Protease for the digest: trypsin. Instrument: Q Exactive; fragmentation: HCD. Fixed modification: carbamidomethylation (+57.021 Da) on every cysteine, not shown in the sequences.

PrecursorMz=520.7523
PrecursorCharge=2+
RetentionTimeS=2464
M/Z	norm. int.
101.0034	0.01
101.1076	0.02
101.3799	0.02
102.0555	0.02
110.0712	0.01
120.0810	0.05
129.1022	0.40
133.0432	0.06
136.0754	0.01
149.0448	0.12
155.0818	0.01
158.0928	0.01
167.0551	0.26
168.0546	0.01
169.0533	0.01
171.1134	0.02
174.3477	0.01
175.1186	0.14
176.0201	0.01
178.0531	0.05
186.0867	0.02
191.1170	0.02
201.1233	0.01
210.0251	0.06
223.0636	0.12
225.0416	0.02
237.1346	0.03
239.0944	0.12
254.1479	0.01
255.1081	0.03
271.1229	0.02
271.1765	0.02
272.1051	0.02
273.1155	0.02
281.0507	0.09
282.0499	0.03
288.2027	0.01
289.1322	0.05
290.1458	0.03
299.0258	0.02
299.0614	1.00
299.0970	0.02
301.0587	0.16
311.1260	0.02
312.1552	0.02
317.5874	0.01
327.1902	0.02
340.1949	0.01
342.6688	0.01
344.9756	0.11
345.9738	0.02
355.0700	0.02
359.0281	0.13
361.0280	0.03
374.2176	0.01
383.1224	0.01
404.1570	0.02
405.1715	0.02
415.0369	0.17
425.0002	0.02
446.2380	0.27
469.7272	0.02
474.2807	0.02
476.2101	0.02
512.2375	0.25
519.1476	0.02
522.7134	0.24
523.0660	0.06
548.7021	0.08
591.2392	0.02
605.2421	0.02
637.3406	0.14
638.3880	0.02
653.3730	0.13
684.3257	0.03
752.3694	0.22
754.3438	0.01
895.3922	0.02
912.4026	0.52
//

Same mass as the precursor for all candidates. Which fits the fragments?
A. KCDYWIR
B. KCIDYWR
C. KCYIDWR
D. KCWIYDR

A, that is, KCDYWIR. b and y ions matched: 8 for A, 4 for B, 4 for C and 5 for D.

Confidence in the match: near certain
Assignments: [(101.11, "a1+"), (133.04, "imm. C(cam)"), (136.08, "imm. Y"), (158.09, "y1-NH3+"), (175.12, "y1+"), (271.12, "b2-H2O+"), (271.18, "y2-NH3+"), (272.11, "b2-NH3+"), (288.20, "y2+"), (289.13, "b2+"), (404.16, "b3+"), (474.28, "y3+"), (512.24, "prec-NH3++"), (637.34, "y4+"), (752.37, "y5+"), (912.40, "y6+")]